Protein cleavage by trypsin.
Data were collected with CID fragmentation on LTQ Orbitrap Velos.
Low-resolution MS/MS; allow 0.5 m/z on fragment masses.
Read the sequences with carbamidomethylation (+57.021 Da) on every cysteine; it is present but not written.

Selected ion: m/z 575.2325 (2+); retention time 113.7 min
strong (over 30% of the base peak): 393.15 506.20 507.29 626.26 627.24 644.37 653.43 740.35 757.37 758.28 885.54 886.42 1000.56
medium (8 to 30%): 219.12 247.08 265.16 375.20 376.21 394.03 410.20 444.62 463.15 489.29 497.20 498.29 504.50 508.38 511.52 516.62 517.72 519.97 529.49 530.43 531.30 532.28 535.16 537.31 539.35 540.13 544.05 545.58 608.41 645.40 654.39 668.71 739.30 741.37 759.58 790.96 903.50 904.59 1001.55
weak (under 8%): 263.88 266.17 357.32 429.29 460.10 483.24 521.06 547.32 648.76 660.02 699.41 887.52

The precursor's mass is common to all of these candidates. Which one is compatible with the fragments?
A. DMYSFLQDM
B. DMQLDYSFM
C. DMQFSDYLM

Chosen: A (DMYSFLQDM).

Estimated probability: 99%
Interpreted peaks: 265.16: y2 | 393.15: y3 | 506.20: y4 | 653.43: y5 | 740.35: y6 | 903.50: y7 | 247.08: b2 | 410.20: b3 | 497.20: b4 | 644.37: b5 | 757.37: b6 | 885.54: b7 | 1000.56: b8 | 375.20: y3-H2O | 489.29: y4-NH3 | 626.26: b5-H2O | 739.30: b6-H2O | 219.12: a2 | 394.03: y3 13C | 507.29: y4 13C | 627.24: b5-H2O 13C | 645.40: b5 13C | 654.39: y5 13C | 741.37: y6 13C | 758.28: b6 13C | 886.42: b7 13C